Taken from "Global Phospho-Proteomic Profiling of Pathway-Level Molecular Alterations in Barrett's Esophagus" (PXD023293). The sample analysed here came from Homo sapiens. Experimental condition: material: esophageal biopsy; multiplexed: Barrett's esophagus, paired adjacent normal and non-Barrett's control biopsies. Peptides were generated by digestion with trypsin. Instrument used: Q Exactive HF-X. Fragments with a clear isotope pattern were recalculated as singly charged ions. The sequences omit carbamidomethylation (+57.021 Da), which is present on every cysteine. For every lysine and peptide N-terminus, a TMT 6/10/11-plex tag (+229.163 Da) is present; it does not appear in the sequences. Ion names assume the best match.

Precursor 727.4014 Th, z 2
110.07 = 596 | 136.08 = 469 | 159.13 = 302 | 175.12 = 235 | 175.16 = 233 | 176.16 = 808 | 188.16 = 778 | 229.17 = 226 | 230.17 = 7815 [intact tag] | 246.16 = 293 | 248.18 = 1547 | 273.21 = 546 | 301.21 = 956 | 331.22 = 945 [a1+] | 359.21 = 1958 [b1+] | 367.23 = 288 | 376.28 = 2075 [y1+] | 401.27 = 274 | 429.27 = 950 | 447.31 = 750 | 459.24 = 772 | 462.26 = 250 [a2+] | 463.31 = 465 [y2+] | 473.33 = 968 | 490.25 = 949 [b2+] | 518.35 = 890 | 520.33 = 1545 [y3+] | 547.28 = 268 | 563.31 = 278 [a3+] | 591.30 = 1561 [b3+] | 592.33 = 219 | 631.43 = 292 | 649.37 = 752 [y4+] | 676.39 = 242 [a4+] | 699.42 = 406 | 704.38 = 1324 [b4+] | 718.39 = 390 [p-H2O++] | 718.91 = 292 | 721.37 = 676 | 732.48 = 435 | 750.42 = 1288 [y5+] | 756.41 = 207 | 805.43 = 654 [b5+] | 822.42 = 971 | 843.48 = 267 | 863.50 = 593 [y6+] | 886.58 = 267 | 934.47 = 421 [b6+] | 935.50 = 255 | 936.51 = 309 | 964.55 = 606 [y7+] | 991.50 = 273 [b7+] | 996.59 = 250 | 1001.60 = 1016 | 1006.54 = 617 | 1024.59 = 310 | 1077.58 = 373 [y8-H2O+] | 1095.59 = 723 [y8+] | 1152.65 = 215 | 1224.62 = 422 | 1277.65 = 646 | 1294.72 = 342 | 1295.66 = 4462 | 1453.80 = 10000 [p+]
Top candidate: EMTLTEGSK (99%)
Elemental formula: C56[13C]8H110N12[15N]2O21S | Theoretical neutral mass: 1452.7900 Da | Matched intensity: 59% | Backbone bonds with an ion: 8 of 8 | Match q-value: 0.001 | Source protein: Enoyl-CoA hydratase, mitochondrial (ECHS1, P30084) | Position in protein: 249-257 | Organism: Homo sapiens | Observed mass: 1452.788 Da | Cleavage: one end was not made by the enzyme | Order taken from the database: none